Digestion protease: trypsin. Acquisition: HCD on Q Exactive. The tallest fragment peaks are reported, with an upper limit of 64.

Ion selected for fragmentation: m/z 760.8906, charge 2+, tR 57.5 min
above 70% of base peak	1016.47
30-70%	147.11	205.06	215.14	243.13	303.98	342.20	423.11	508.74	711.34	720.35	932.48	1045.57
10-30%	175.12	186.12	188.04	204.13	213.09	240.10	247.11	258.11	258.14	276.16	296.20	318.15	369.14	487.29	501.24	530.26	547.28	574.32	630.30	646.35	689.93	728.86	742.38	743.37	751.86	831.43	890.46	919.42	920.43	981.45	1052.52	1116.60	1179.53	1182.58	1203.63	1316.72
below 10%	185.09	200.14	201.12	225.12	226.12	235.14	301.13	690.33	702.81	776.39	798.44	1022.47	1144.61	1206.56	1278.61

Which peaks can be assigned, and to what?
ion	m/z
y1	147.11
y2-H2O	186.12
y2	204.13
b2	205.06
b3	318.15
y5-NH3	530.26
y5	547.28
y6	646.35
y8	831.43
y9	932.48
y10	1045.57
y11	1116.60
y12	1203.63
y13	1316.72

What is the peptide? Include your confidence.
GM[Oxidation]LSAITNAVQNTGK
Estimated probability: 0.99
Apparently also in the isolation window: ELVYPPDYNPEGK [z=2] - b2 243.13, b3 342.20, y8 919.42, y9 1016.47, y10 1179.53, y11 1278.61